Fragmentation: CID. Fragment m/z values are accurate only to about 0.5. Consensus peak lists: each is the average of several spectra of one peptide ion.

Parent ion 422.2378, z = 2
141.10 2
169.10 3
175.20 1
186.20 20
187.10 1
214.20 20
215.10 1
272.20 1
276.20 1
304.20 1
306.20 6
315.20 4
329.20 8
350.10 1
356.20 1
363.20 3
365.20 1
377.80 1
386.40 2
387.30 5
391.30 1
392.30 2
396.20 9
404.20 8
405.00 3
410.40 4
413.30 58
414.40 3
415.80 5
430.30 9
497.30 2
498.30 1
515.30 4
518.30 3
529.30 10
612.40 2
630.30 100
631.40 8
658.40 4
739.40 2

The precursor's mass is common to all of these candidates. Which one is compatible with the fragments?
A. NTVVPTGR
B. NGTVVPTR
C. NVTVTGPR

The answer is NVTVTGPR, option C. The b and y ion matches total 7 for A, 3 for B and 11 for C.

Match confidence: 99%
Annotated peaks: 272.20 (y2), 329.20 (y3), 430.30 (y4), 529.30 (y5), 630.30 (y6), 214.20 (b2), 315.20 (b3), 515.30 (b5), 396.20 (b4-H2O), 186.20 (a2), 413.30 (precursor-H2O++), 631.40 (y6 13C)